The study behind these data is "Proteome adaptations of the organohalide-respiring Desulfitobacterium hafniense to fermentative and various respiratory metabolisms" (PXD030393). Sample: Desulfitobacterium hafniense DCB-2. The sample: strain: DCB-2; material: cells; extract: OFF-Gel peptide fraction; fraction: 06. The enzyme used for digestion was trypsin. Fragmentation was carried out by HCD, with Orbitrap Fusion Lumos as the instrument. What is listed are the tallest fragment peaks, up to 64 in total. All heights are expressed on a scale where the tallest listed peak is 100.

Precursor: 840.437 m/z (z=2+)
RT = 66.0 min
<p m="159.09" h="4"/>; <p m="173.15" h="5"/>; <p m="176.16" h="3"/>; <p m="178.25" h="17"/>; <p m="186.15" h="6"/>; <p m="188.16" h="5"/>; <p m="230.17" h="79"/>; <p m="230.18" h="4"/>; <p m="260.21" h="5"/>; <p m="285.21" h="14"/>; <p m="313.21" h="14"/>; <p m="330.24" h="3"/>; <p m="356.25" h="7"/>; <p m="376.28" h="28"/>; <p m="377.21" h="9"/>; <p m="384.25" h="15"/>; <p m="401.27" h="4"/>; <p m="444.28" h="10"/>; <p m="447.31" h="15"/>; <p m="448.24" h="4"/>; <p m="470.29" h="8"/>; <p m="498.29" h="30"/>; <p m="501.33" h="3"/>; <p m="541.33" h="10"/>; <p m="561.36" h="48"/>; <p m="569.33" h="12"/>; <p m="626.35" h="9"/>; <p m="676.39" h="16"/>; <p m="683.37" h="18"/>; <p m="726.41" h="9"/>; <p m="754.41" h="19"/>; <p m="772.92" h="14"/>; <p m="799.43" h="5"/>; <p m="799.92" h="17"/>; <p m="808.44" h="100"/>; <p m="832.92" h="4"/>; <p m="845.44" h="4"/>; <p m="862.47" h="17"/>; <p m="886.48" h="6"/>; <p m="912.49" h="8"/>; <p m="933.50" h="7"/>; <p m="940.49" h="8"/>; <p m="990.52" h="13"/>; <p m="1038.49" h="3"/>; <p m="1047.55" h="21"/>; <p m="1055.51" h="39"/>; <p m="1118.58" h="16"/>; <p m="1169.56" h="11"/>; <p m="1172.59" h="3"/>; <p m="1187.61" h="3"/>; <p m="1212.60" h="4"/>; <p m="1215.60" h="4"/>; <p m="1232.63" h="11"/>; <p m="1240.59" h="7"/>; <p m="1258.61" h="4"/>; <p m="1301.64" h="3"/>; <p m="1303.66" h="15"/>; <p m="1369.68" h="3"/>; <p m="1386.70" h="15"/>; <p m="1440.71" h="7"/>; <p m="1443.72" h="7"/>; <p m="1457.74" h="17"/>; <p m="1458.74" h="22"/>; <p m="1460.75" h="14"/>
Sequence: [TMT6plex]-M[Oxidation]ANAGGAWDNAK[TMT6plex] (0.99)
Formula: C66[13C]8H116N18[15N]2O22S; Theoretical neutral mass: 1678.8503 Da; Bond coverage: 11 of 11; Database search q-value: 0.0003; Protein match: Putative K(+)-stimulated pyrophosphate-energized sodium pump (hppA, B8FXV7); Location: 604-615; Specificity: one end was not made by the enzyme
Interpreted peaks:
808.44: precursor-64^2
230.17: intact tag
561.36: y(3)
1055.51: b(9)-64
498.29: b(3)-64
376.28: y(1)
1047.55: y(8)
754.41: b(7)-64
683.37: b(6)-64
862.47: y(5)
1118.58: y(9)
676.39: y(4)
1303.66: y(11)
447.31: y(2)
384.25: b(2)-64
990.52: y(7)
569.33: b(4)-64
1232.63: y(10)
1169.56: b(10)-64
626.35: b(5)-64
377.21: b(1)
940.49: b(8)-64
1240.59: b(11)-64
933.50: y(6)
1215.60: y(10)-17
159.09: immonium W
845.44: y(5)-17
448.24: b(2)